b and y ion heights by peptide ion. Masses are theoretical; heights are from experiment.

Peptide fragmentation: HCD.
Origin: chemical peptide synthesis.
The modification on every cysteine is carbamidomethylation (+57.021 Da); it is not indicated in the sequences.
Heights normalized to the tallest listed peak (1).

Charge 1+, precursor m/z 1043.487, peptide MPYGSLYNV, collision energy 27
229.101|0.070 (b2),232.129|0.080 (y2),392.164|0.210 (b3),395.193|0.140 (y3),449.185|0.210 (b4),536.217|0.450 (b5),595.309|0.030 (y5),649.301|1.000 (b6),652.330|0.140 (y6),812.365|0.890 (b7),
815.393|0.150 (y7),912.446|0.470 (y8),926.408|0.600 (b8)

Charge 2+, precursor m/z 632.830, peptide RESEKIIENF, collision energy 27
166.086|0.333 (y1),280.129|0.583 (y2),372.206|0.083 (b6 2+),409.172|0.250 (y3),428.748|0.167 (b7 2+),493.269|0.583 (b8 2+),502.226|0.250 (b4),522.256|0.167 (y4),550.291|0.583 (b9 2+),630.321|0.417 (b5),
743.405|0.667 (b6),856.489|1.000 (b7),985.531|0.833 (b8)

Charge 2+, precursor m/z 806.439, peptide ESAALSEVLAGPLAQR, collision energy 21
175.119|0.030 (y1),288.119|0.030 (b3),303.178|0.080 (y2),359.156|0.090 (b4),374.215|0.080 (y3),472.240|0.120 (b5),559.272|0.040 (b6),584.352|0.300 (y5),641.373|1.000 (y6),688.315|0.080 (b7),
712.410|0.520 (y7),787.383|0.190 (b8),825.494|0.370 (y8),900.467|0.160 (b9),924.562|0.160 (y9),971.504|0.250 (b10),1028.526|0.090 (b11),1053.605|0.100 (y10),1140.637|0.270 (y11),1238.663|0.020 (b13),
1253.721|0.070 (y12),1309.700|0.020 (b14),1324.758|0.020 (y13),1437.758|0.010 (b15)

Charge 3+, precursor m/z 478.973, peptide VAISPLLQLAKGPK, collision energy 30
147.113|0.030 (y1),171.113|0.260 (b2),244.166|0.030 (y2),284.197|0.020 (b3),301.187|0.110 (y3),371.229|0.020 (b4),427.777|0.040 (y8 2+),429.282|0.040 (y4),468.282|0.010 (b5),484.319|0.050 (y9 2+),
500.319|0.080 (y5),532.845|1.000 (y10 2+),567.866|0.030 (b11 2+),576.361|0.690 (y11 2+),581.366|0.030 (b6),613.403|0.100 (y6),632.903|0.230 (y12 2+),668.422|0.190 (y13 2+),741.462|0.140 (y7),854.546|0.140 (y8),
967.630|0.040 (y9),1064.683|0.080 (y10),1151.715|0.030 (y11)

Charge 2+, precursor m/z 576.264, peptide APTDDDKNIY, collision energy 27
169.097|0.310 (b2),182.081|0.530 (y1),270.145|0.080 (b3),295.165|0.120 (y2),385.172|0.060 (b4),429.185|0.100 (b8 2+),441.696|0.080 (y7 2+),485.727|0.210 (b9 2+),492.219|0.020 (y8 2+),500.199|0.040 (b5),
537.303|0.030 (y4),540.746|1.000 (y9 2+),615.226|0.040 (b6),652.330|0.040 (y5),743.321|0.130 (b7),767.357|0.060 (y6),857.364|0.170 (b8),882.384|0.100 (y7),970.448|0.150 (b9),983.432|0.210 (y8),
1080.484|0.020 (y9)

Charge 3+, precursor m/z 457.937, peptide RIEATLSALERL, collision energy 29
132.102|0.060 (y1),265.668|0.070 (y4 2+),270.192|0.010 (b2),286.164|0.040 (b5 2+),288.203|0.090 (y2),301.187|0.030 (y5 2+),342.706|0.010 (b6 2+),344.703|0.030 (y6 2+),386.222|0.060 (b7 2+),399.235|0.170 (b3),
401.245|0.020 (y7 2+),417.246|0.500 (y3),470.272|0.260 (b4),530.330|0.850 (y4),571.320|0.850 (b5),601.367|0.550 (y5),620.854|0.030 (b11 2+),684.404|0.400 (b6),688.399|1.000 (y6),771.436|0.110 (b7),
801.483|0.140 (y7),842.473|0.100 (b8)

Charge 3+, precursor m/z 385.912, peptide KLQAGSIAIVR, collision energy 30
175.119|0.270 (y1),194.139|0.020 (y3 2+),229.658|0.010 (y4 2+),242.186|0.020 (b2),249.655|0.010 (b5 2+),274.187|0.360 (y2),370.245|0.080 (b3),387.271|0.520 (y3),441.282|0.060 (b4),458.309|1.000 (y4),
498.303|0.070 (b5),571.393|0.080 (y5),585.336|0.340 (b6),658.425|0.030 (y6),698.420|0.110 (b7),769.457|0.020 (b8)

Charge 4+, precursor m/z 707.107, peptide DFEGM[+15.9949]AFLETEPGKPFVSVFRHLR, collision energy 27
175.119|0.082 (y1),263.103|0.753 (b2),288.203|0.041 (y2),392.145|0.219 (b3),449.167|0.123 (b4),513.968|0.233 (y13 3+),590.665|0.137 (y15 3+),596.202|0.055 (b5),629.364|0.233 (y10 2+),633.679|0.192 (y16 3+),
667.239|0.068 (b6),671.374|0.575 (y17 3+),720.397|0.562 (y18 3+),721.923|0.151 (y12 2+),744.076|0.644 (y19 3+),770.449|1.000 (y13 2+),793.088|0.151 (y20 3+),812.095|0.918 (y21 3+),814.308|0.027 (b7),834.970|0.356 (y14 2+),
855.109|0.671 (y22 3+),884.437|0.027 (b23 3+),885.494|0.493 (y15 2+),950.015|0.548 (y16 2+),1006.557|0.493 (y17 2+),1080.092|0.164 (y18 2+),1115.610|0.082 (y19 2+)

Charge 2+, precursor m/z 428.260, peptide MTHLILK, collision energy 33
147.113|1.000 (y1),233.095|0.100 (b2),260.197|0.590 (y2),312.216|0.650 (y5 2+),362.739|0.370 (y6 2+),370.154|0.790 (b3),373.281|0.300 (y3),483.238|0.710 (b4),486.365|0.450 (y4),596.323|0.290 (b5),
623.424|0.500 (y5),709.407|0.040 (b6),724.472|0.430 (y6)

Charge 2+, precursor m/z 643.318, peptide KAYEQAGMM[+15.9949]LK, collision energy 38
147.113|1.000 (y1),200.139|0.500 (b2),260.197|0.667 (y2),346.174|0.167 (b6 2+),363.203|0.250 (b3),374.685|0.167 (b7 2+),407.232|0.375 (y3),538.273|0.167 (y4),595.294|0.500 (y5),620.304|0.208 (b5),
666.331|0.458 (y6),691.341|0.083 (b6),748.362|0.709 (b7),794.390|0.208 (y7),879.403|0.375 (b8),923.432|0.250 (y8),1026.438|0.125 (b9),1086.496|0.208 (y9),1157.533|0.208 (y10)

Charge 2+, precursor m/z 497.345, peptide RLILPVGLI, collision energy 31
132.102|0.150 (y1),245.186|0.050 (y2),297.210|0.170 (b5 2+),302.207|0.010 (y3),346.745|0.020 (b6 2+),375.255|0.030 (b7 2+),383.277|0.020 (b3),496.361|0.270 (b4),498.329|0.030 (y5),593.413|0.010 (b5),
692.482|0.140 (b6),749.503|1.000 (b7),862.587|0.230 (b8)

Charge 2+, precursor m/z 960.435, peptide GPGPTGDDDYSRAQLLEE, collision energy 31
148.060|0.161 (y1),155.081|1.000 (b2),212.103|0.644 (b3),277.103|0.425 (y2),309.156|0.253 (b4),390.187|0.299 (y3),410.203|0.448 (b5),467.225|0.138 (b6),503.271|0.172 (y4),582.252|0.333 (b7),
609.755|0.046 (b12 2+),645.273|0.126 (b13 2+),697.279|0.195 (b8),709.303|0.954 (b14 2+),765.845|1.000 (b15 2+),812.306|0.310 (b9),822.387|0.828 (b16 2+),854.887|0.609 (y15 2+),858.468|0.218 (y7),883.397|0.184 (y16 2+),
886.908|0.575 (b17 2+),931.924|0.529 (y17 2+),945.500|0.529 (y8),1108.563|0.793 (y9),1218.502|0.149 (b12),1223.590|0.598 (y10),1289.539|0.126 (b13),1338.617|0.667 (y11),1417.598|0.264 (b14),1453.644|0.333 (y12),
1510.666|0.793 (y13),1530.682|0.103 (b15),1611.713|0.230 (y14),1643.766|0.069 (b16),1708.766|0.080 (y15),1765.787|0.402 (y16)